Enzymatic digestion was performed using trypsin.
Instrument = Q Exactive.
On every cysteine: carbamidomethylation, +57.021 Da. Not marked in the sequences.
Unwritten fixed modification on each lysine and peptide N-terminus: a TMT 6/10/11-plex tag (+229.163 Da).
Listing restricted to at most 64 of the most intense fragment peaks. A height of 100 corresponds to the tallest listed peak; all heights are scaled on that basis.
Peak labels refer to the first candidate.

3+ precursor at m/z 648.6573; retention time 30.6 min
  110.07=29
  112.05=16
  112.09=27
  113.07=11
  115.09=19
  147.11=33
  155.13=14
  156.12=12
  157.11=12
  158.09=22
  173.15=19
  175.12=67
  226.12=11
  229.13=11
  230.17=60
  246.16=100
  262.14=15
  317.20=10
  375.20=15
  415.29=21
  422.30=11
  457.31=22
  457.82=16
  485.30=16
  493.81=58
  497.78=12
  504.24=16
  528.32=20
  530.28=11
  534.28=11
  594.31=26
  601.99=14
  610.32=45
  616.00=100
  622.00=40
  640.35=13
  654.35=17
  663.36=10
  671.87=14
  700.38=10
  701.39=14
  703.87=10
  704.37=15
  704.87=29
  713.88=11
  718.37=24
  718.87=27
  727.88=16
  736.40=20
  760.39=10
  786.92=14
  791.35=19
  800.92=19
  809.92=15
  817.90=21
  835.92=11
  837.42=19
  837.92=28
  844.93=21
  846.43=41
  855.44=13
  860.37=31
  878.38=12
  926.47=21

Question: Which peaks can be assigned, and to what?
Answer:
175.12 → y1 +R
246.16 → y2 +A
375.20 → y3 +E
504.24 → y4 +E
791.35 → y7 +ASE
493.81 → b4++
157.11 → y1-H2O
158.09 → y1-NH3
229.13 → y2-NH3
860.37 → y8-H3PO4
485.30 → b4-NH3++
528.32 → b5-H3PO4++
671.87 → b8-H3PO4++
736.40 → b9-H3PO4++
800.92 → b10-H3PO4++
616.00 → precursor-H3PO4+++
112.09 → immonium R-NH3
230.17 → whole tag

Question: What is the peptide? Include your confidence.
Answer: QRKDS[Phospho]ASEEEAR
Confidence: 95%
Alternative assignments: -

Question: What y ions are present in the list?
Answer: y1, y2, y3, y4 and y7.

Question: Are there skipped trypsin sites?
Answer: 2 found, after R2 and K3.

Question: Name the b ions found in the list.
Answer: b4.

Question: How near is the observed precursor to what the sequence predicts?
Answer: We calculate m/z 648.6578, so the error is -0.7 ppm.